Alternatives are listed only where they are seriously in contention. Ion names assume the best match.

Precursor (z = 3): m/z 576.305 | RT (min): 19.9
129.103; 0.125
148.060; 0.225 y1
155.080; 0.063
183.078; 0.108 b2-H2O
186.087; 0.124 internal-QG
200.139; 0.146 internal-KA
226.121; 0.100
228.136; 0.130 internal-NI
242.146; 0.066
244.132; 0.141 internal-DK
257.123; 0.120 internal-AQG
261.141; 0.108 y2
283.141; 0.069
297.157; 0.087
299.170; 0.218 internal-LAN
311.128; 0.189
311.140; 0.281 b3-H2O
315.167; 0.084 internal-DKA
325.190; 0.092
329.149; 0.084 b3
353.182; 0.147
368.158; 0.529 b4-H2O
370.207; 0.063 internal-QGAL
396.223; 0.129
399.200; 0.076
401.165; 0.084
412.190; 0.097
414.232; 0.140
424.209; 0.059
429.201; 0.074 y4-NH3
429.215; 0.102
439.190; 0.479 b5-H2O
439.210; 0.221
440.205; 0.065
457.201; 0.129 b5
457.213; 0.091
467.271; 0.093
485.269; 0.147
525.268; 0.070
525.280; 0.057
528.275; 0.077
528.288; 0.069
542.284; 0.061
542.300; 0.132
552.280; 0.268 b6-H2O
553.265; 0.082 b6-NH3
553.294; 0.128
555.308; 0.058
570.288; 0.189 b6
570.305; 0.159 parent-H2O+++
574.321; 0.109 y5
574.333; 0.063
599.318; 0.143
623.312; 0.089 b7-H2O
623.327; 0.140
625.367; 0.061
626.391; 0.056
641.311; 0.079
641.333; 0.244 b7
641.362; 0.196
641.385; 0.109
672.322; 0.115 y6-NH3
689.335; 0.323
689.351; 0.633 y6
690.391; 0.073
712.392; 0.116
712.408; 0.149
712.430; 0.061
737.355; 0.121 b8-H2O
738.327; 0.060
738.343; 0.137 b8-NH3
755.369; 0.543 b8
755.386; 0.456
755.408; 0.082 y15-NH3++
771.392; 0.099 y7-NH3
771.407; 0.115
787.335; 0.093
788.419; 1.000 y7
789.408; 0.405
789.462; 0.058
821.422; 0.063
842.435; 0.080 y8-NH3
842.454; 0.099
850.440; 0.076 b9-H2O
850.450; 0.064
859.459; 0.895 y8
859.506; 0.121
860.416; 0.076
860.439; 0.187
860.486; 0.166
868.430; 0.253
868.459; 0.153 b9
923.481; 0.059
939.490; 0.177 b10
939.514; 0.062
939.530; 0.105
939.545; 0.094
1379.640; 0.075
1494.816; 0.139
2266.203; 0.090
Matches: {"EAQGALANIAVDKANLE": "99%"}
PTMs: none
Calculated monoisotopic mass: 1725.8897 Da
Cleavages seen: 11 of 16
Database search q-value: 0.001
Measured neutral mass: 1725.893 Da
Order taken from the database: E1-Q3, G4-A5, K13-N15

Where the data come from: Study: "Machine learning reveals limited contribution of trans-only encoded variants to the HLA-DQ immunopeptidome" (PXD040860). The sample is from Homo sapiens. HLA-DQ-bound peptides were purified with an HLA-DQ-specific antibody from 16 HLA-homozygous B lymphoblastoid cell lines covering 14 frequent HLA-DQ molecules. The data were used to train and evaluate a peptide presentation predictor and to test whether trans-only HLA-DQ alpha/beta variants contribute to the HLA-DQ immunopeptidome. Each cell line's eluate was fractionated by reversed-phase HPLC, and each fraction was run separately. The sample: run type: fraction series; strain: IHW09090; material: HLA-homozygous B lymphoblastoid cells; medium: RPMI with 15% fetal bovine serum and sodium pyruvate; extract: HLA-DQ-bound peptides (SPVL3 antibody affinity eluate); fraction: RP-HPLC fraction 21. The peptides under study were measured in the absence of a protease digestion step. Instrument of acquisition: TripleTOF 5600.